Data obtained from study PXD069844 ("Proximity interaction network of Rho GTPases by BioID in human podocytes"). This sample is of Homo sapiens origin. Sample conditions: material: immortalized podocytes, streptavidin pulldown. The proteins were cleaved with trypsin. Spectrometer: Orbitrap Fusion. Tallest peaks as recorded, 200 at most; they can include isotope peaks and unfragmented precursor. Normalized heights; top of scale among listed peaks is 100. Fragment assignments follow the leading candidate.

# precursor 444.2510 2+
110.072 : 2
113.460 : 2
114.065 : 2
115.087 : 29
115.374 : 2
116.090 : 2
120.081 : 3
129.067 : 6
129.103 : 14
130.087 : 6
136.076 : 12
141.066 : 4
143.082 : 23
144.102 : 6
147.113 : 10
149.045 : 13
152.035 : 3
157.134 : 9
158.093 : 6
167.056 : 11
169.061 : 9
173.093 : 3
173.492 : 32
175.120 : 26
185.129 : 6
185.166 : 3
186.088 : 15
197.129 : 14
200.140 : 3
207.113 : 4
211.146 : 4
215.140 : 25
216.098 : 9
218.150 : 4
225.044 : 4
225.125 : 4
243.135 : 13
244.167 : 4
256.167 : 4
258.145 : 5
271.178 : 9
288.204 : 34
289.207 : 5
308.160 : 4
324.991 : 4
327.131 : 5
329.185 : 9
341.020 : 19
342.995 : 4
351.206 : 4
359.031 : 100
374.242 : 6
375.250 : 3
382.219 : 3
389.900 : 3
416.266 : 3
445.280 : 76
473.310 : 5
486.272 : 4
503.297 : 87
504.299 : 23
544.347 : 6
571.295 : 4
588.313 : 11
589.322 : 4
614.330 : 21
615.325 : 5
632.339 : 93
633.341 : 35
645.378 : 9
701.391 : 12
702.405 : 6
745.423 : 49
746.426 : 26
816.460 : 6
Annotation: a2 (115.087); a2 isotope (116.090); b2 (143.082); int(AL-28) (157.134); y1-17 (158.093); y1 (175.120); int(AL) (185.129); int(LE-28) (215.140); int(SQ) (216.098); int(LE-18) (225.125); int(LE) (243.135); b3 (256.167); y2-17 (271.178); y2 (288.204); y2 isotope (289.207); y5-17^2 (308.160); int(SQL) (329.185); y3 (416.266); y4-17 (486.272); y4 (503.297); y4 isotope (504.299); y5-18 (614.330); y5 (632.339); y5 isotope (633.341); y6 (745.423); y6 isotope (746.426); y7 (816.460)
Putative IDs: {"AALESQLR": "secure, 99%"}
Modifications: none | Formula: C37H66N12O13 | Theoretical neutral mass: 886.4872 Da | Precursor error: +0.2 ppm | Intensity explained: 54% | Cleavages seen: 7 of 7 | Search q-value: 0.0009 | Order taken from the database: none